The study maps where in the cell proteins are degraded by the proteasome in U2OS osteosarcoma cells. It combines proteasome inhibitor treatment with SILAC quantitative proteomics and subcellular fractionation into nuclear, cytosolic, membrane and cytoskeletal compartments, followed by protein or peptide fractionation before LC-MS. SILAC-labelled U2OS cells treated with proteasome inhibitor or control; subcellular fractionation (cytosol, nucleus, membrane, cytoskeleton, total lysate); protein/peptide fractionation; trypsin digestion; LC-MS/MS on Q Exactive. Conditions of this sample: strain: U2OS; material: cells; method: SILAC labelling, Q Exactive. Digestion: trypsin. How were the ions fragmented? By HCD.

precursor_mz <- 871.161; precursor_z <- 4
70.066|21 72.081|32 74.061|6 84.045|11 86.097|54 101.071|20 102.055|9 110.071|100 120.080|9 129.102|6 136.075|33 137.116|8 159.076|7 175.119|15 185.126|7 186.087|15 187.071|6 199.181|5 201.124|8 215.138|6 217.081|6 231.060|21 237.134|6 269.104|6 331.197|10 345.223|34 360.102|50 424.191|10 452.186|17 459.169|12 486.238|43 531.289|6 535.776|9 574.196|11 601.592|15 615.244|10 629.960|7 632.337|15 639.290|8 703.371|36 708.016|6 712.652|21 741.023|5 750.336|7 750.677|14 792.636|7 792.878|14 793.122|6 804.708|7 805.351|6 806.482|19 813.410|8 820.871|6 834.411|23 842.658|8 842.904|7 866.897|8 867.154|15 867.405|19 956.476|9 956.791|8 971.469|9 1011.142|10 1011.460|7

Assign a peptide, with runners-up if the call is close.
DAQHYGGWEHRDVHNIYGLYVHMATADGLR (confidence 0.99)

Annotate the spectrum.
175.119,y1
345.223,y3
531.289,y5
632.337,y6
703.371,y7
834.411,y8
971.469,y9
486.238,y9²⁺
535.776,y10²⁺
813.410,y21³⁺
956.476,y25³⁺
187.071,b2
452.186,b4
615.244,b5
601.592,b15³⁺
639.290,b16³⁺
712.652,b18³⁺
750.336,b19³⁺
804.708,b20³⁺
159.076,a2
424.191,a4
866.897,precursor-NH3⁴⁺
237.134,int VH
269.104,int HM
72.081,immonium V
74.061,immonium T
84.045,immonium E-H2O
86.097,immonium L/I
101.071,immonium Q
102.055,immonium E
110.071,immonium H
136.075,immonium Y
750.677,b19³⁺ iso1
867.154,precursor-NH3⁴⁺ iso1
867.405,precursor-NH3⁴⁺ iso2

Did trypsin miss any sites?
The chain stayed uncut after R11, which makes 1.

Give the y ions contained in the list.
y1, y3, y5, y6, y7, y8, y9, y10, y21 and y25.

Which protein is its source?
Neutral alpha-glucosidase AB (GANAB, Q14697), residues 559 to 588.